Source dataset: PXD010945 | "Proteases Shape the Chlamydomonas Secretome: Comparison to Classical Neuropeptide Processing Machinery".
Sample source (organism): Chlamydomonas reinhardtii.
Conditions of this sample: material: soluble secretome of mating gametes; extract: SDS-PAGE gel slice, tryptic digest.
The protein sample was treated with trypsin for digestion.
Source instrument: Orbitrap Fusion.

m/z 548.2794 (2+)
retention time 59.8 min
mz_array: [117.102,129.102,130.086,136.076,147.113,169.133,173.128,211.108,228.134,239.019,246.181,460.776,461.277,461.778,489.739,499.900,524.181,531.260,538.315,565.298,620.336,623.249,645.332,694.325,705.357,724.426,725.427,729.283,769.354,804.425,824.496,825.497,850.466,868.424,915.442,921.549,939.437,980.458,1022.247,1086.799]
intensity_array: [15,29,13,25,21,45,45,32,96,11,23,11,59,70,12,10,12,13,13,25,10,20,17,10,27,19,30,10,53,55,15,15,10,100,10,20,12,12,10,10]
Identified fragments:
- 147.113: y1
- 246.181: y2
- 565.298: y5
- 769.354: y7
- 868.424: y8
- 228.134: b2
- 531.260: b5
- 129.102: y1-H2O
- 130.086: y1-NH3
- 694.325: y6-H2O
- 705.357: y7-CH4SO
- 804.425: y8-CH4SO
- 489.739: y9-H2O++
- 211.108: b2-NH3
Likeliest peptide: VQVGM[Oxidation]FGDVK
Est. probability: 99%
Intensity explained: 49%
Backbone bonds with an ion: 5 of 9
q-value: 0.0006
Protein: Uncharacterized protein (CHLRE_01g004450v5, A0A2K3E4Y0)
Location: 91-100
Precursor neutral mass: 1094.544 Da